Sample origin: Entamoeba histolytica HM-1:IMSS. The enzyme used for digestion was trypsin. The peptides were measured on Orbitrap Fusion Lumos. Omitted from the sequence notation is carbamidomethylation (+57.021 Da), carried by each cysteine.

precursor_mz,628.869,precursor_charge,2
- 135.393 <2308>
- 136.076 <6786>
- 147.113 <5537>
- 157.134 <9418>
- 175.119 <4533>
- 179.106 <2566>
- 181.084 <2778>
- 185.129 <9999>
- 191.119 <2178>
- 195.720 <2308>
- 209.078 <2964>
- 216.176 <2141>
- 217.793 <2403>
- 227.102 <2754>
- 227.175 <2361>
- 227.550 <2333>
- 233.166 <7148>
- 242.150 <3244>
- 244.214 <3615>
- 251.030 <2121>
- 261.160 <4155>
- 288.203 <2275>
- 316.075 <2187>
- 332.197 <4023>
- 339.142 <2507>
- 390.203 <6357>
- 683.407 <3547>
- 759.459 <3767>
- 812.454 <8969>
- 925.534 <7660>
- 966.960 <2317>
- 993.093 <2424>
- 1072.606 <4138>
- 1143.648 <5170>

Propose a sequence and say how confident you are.
IAFIEFLLYK
Confidence in the match: 99%

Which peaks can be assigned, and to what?
185.129 is b2 | 157.134 is a2 | 812.454 is y6 | 925.534 is y7 | 233.166 is int(FI-CO) | 136.076 is imm. Y | 390.203 is int(FIE) | 147.113 is y1 | 1143.648 is y9 | 261.160 is int(FI) | 1072.606 is y8 | 332.197 is b3 | 683.407 is y5 | 227.175 is int(LL)